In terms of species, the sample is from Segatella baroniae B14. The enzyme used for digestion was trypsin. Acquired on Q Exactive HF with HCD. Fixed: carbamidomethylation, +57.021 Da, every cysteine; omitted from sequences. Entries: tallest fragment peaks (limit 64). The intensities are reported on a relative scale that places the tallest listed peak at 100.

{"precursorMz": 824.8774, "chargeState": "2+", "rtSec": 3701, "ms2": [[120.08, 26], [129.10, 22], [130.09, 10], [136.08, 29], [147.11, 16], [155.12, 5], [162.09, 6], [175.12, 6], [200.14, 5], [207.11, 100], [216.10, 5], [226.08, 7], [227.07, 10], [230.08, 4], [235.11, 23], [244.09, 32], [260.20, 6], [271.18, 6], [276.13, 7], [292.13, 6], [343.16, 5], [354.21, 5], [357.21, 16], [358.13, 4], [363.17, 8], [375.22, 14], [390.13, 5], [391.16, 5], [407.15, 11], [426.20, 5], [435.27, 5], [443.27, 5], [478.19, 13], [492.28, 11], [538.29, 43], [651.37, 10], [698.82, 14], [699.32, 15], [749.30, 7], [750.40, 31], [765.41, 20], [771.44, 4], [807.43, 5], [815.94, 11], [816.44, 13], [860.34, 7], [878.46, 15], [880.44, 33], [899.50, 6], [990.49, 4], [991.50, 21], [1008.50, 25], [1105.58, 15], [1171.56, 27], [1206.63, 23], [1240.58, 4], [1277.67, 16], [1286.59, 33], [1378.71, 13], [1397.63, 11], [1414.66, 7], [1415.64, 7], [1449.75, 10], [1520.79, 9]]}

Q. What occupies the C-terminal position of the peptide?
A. K (lysine).

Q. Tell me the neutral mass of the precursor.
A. 1647.740 Da. Working: subtract the proton mass 1.00728 from the m/z, then multiply by 2.

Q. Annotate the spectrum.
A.
y1 +K	147.11
y2 +I	260.20
y3 +S[Formyl]	375.22
y4 +Y	538.29
y5 +I	651.37
y6 +N	765.41
y7 +D	880.44
y8 +Q	1008.50
y9 +Y	1171.56
y10 +D	1286.59
y11 +Q	1414.66
b2 +SF	235.11
b3 +Q	363.17
b4 +D	478.19
y1-H2O	129.10
y1-NH3	130.09
y3-H2O	357.21
y8-H2O	990.49
y11-NH3	1397.63
y11-H2O++	698.82
a2	207.11
QD-CO internal	216.10
DN internal	230.08
QD internal	244.09
FQ internal	276.13
YQ internal	292.13
DNI internal	343.16
QDN internal	358.13
FQD internal	391.16
QDY internal	407.15
imm(F)	120.08
imm(Y)	136.08
y11-H2O++ iso1	699.32

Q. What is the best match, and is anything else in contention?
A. SFQDYQDNIYS[Formyl]IK (fairly high)

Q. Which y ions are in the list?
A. y1, y2, y3, y4, y5, y6, y7, y8, y9, y10 and y11.

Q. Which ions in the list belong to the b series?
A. b2, b3 and b4.

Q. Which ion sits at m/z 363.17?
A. m/z 363.17 is b3: the first 3 residues (SFQ), charge 1+.

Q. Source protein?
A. Putative lipoprotein (PBR_0668, D8DZR1), residues 331 to 343.